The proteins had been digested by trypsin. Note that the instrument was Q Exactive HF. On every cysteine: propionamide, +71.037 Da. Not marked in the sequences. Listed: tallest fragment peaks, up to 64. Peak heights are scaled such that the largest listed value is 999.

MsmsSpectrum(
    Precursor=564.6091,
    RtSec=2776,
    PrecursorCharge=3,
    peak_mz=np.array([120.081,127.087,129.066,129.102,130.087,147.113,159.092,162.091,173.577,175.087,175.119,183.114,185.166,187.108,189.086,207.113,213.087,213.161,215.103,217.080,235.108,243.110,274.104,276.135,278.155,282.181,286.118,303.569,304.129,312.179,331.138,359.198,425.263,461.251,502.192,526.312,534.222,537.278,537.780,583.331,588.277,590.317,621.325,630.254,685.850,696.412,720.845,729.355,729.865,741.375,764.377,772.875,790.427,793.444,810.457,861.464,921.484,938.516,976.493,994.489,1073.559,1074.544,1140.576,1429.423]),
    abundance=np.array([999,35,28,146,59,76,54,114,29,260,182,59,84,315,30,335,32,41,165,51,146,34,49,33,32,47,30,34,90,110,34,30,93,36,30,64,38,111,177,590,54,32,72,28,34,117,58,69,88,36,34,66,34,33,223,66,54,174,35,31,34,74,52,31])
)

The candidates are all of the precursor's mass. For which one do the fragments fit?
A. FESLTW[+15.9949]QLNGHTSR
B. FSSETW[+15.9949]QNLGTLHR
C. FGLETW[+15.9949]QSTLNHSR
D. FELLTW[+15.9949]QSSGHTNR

B, i.e. FSSETW[+15.9949]QNLGTLHR. The number of matched b and y ions is 2 for A, 14 for B, 2 for C and 2 for D.

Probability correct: 90%
Annotation: [(120.081, "imm(F)"), (159.092, "imm(W)"), (175.119, "y1"), (189.086, "internal SE-CO"), (207.113, "a2"), (217.080, "internal SE"), (235.108, "b2"), (243.110, "internal QN"), (304.129, "b3-H2O"), (312.179, "y2"), (331.138, "internal W[+15.9949]Q"), (425.263, "y3"), (461.251, "y8-NH3++"), (526.312, "y4"), (534.222, "b5-H2O"), (583.331, "y5"), (621.325, "y10++"), (685.850, "y11++"), (696.412, "y6"), (720.845, "y12-NH3++"), (729.355, "y12++"), (764.377, "y13-NH3++"), (772.875, "y13++"), (793.444, "y7-NH3"), (810.457, "y7"), (921.484, "y8-NH3"), (938.516, "y8"), (1140.576, "y9")]